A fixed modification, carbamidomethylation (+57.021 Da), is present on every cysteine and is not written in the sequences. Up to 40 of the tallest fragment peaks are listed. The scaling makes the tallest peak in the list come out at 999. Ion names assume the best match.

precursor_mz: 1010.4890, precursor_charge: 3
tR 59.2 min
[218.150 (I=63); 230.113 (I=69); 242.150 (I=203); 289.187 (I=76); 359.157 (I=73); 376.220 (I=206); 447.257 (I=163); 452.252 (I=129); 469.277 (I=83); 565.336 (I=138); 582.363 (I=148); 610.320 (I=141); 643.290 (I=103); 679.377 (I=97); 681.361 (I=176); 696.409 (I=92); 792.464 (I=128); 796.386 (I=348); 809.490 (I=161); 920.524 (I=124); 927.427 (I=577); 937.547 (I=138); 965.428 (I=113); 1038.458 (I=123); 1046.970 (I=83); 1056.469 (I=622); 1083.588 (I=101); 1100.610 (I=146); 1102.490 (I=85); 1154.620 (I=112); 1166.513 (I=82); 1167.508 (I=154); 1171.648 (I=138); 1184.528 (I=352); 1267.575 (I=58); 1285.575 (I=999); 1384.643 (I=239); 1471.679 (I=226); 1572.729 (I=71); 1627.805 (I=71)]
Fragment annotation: y2 218.15 | y3 289.19 | y4 376.22 | y5 447.26 | y6 610.32 | y7 681.36 | y8 796.39 | y9 927.43 | y10 1056.47 | y11 1184.53 | y12 1285.58 | y12^2 643.29 | y13 1384.64 | y14 1471.68 | y15 1572.73 | y19^2 965.43 | y20^2 1046.97 | b3 242.15 | b5 469.28 | b6 582.36 | b7 696.41 | b8 809.49 | b9 937.55 | b10 1100.61 | b11 1171.65 | y10-H2O 1038.46 | y11-H2O 1166.51 | y11-NH3 1167.51 | y12-H2O 1267.58 | b5-NH3 452.25 | b6-NH3 565.34 | b7-NH3 679.38 | b8-NH3 792.46 | b9-NH3 920.52 | b10-NH3 1083.59 | b11-NH3 1154.62 | b16-H2O 1627.81 | int(TQ) 230.11 | int(TQE) 359.16
Best hit: GLALNLNLQYAN[+0.9840]GNTSVTQEMDAYASAAK
Posterior probability: 80%
Other possibilities: GLALNLNLQYANGN[+0.9840]TSVTQEMDAYASAAK 15%
The doubt is over which residue is modified.
Organism: Ferrimicrobium acidiphilum; Precursor neutral mass: 3028.445 Da

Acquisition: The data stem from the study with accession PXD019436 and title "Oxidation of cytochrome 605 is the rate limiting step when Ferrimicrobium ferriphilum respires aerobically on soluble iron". Derived from Ferrimicrobium acidiphilum DSM 19497. Sample conditions: run type: fraction series; strain: DSM 19497; material: cells; fraction: basic reverse phase fraction 01. Protease for the digest: trypsin. Fragment spectra were generated by HCD and measured on Orbitrap Fusion.